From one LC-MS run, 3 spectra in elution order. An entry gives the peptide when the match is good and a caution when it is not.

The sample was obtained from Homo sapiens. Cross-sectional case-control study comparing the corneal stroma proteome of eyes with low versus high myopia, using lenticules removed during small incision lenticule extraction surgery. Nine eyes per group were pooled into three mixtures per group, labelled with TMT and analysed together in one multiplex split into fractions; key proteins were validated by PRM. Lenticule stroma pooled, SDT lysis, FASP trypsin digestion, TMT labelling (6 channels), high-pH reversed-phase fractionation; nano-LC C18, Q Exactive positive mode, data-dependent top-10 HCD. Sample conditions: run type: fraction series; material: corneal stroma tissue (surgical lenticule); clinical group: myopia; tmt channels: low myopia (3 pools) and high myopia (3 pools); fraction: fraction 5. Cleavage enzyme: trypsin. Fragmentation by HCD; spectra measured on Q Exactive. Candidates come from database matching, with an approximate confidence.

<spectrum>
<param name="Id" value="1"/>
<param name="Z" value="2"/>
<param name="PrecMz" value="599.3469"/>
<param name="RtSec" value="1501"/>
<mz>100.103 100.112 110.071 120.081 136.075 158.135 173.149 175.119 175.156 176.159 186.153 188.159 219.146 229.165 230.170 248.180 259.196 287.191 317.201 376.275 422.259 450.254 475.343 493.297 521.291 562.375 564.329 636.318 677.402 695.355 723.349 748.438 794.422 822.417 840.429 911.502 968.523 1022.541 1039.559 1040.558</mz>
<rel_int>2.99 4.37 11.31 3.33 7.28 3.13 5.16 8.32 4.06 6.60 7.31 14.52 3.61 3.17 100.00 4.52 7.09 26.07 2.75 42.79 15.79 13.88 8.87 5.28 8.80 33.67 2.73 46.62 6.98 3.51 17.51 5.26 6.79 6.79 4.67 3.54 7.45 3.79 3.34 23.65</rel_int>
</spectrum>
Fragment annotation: immonium Y at 136.08 | intact tag at 230.17 | a1+ at 259.20 | b1+ at 287.19 | y1+ at 376.28 | y2+ at 475.34 | y3+ at 562.38 | b4+ at 636.32 | a5+ at 695.36 | b5+ at 723.35 | a6+ at 794.42 | b6+ at 822.42 | y6+ at 911.50
Plausible peptides:
1. [TMT6plex]-GDYASVK[TMT6plex], probability 30%
2. [TMT6plex]-GYDASVK[TMT6plex], probability 15%
3. none of these, probability 55%
The order of two neighbouring residues is in doubt.
Precursor neutral mass: 1196.679 Da

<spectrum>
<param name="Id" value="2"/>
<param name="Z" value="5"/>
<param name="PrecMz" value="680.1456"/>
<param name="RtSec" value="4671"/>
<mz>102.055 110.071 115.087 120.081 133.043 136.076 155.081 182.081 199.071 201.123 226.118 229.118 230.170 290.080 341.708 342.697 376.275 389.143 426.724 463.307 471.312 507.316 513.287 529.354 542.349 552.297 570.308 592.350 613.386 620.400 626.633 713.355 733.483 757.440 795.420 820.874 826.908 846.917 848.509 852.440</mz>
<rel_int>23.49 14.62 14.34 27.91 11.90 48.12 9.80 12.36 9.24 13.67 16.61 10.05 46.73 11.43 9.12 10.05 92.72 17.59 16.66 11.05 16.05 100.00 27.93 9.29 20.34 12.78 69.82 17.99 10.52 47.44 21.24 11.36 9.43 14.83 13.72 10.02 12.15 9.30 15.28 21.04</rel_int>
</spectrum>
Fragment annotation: immonium E at 102.06 | immonium H at 110.07 | immonium C(cam) at 133.04 | internal GP at 155.08 | internal LD-CO at 201.12 | internal PQ at 226.12 | internal LD at 229.12 | intact tag at 230.17 | internal EC[Carbamidomethyl] at 290.08 | y1+ at 376.28 | y2+ at 507.32 | b3+ at 513.29 | b4-H2O+ at 552.30 | b4+ at 570.31 | y3+ at 620.40 | b13++ at 713.36 | y4+ at 733.48 | b6+ at 795.42 | b16++ at 846.92 | y5+ at 848.51 | b7+ at 852.44
Plausible peptides:
1. [TMT6plex]-GPEGPQGPPGHQGPP[Oxidation]GPDEC[Carbamidomethyl]EILDIIMK[TMT6plex], probability 75%
2. [TMT6plex]-GPEGPQGPP[Oxidation]GHQGPPGPDEC[Carbamidomethyl]EILDIIMK[TMT6plex], probability 5%
3. [TMT6plex]-GPEGPQGPPGHQGP[Oxidation]PGPDEC[Carbamidomethyl]EILDIIMK[TMT6plex], probability 5%
4. none of these, probability 15%
Same sequence; the site is what is uncertain.
Precursor neutral mass: 3395.692 Da

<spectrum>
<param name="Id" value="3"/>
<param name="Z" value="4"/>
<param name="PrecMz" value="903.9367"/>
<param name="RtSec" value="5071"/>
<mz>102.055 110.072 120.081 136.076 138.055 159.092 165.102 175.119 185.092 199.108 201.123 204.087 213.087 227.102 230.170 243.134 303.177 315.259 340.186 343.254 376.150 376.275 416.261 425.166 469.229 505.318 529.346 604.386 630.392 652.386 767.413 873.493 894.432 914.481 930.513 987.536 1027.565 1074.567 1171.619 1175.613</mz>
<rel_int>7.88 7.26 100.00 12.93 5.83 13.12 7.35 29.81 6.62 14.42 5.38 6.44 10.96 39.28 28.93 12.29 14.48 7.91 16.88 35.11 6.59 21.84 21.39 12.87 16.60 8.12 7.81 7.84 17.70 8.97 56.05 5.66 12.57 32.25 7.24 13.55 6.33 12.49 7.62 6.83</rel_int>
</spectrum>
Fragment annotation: nothing assigned
Plausible peptides: no reliable match
Precursor neutral mass: 3611.718 Da